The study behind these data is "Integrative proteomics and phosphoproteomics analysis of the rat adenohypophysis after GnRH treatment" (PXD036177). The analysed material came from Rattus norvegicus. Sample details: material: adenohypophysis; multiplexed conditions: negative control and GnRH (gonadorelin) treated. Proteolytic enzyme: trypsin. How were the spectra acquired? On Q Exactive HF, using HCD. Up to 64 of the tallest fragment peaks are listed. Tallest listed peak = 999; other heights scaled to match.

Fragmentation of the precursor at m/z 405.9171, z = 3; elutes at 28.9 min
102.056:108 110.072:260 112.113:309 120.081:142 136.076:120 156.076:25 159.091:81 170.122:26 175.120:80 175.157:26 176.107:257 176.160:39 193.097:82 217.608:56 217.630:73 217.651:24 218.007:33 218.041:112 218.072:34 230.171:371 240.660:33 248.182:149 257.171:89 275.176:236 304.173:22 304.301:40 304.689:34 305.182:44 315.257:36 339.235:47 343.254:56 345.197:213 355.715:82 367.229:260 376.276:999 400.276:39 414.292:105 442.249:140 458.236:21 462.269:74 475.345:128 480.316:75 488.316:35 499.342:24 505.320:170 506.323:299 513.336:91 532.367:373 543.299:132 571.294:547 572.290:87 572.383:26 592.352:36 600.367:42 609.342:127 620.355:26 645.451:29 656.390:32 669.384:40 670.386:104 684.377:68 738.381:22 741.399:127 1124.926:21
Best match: [TMT6plex]-DPELGVK[TMT6plex]
Posterior probability: 0.99
Alternative assignments: none close
Chemical formula: C49[13C]8H96N10[15N]2O16; Calculated monoisotopic mass: 1214.7276 Da; Bond coverage: 6 of 6; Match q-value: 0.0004
Matched peaks:
| m/z | ion |
|---|---|
| 376.276 | y1+ |
| 475.345 | y2+ |
| 532.367 | y3+ |
| 645.451 | y4+ |
| 345.197 | b1+ |
| 442.249 | b2+ |
| 571.294 | b3+ |
| 684.377 | b4+ |
| 741.399 | b5+ |
| 543.299 | a3+ |
| 102.056 | imm(E) |
| 230.171 | tag ion |